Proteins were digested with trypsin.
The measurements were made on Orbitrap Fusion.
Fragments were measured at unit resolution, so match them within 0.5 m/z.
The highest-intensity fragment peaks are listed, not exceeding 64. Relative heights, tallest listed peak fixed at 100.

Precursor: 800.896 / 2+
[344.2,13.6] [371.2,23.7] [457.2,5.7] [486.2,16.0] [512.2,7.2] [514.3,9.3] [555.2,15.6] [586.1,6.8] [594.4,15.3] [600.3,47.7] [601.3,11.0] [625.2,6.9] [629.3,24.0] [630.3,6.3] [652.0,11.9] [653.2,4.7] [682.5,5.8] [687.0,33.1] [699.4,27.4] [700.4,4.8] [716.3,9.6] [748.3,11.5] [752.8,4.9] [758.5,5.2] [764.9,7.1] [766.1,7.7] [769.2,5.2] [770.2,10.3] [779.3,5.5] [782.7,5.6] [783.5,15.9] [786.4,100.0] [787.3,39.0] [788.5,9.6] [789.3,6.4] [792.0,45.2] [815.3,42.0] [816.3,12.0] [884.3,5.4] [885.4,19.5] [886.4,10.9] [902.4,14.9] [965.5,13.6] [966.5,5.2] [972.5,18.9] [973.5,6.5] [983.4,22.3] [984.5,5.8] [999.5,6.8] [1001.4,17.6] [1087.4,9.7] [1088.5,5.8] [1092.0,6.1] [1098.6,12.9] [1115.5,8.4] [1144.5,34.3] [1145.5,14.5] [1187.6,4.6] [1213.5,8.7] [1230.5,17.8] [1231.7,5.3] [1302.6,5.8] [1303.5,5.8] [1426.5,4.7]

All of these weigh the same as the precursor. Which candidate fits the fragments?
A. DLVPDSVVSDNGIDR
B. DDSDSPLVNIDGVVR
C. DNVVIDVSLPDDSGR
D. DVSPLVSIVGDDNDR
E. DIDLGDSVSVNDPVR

E
Match counts for b and y ions: 2 for A, 2 for B, 1 for C, 3 for D and 21 for E.

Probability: 0.99
Fragment matches: 344.2: b3, 371.2: y3, 457.2: b4, 486.2: y4 or a5, 514.3: b5, 600.3: y5, 601.3: y5 M+1, 629.3: b6 or y12(2+), 687.0: y13(2+), 699.4: y6, 700.4: y6 M+1, 716.3: b7, 786.4: y7, 787.3: y7 M+1, 792.0: prec-H2O(2+), 815.3: b8, 816.3: b8 M+1, 884.3: b9-H2O, 885.4: y8, 886.4: y8 M+1, 902.4: b9, 972.5: y9, 983.4: b10-H2O, 984.5: b10-H2O M+1, 1001.4: b10, 1087.4: y10, 1088.5: y10 M+1, 1115.5: b11, 1144.5: y11, 1145.5: y11 M+1, 1213.5: b12-NH3, 1230.5: b12, 1426.5: b14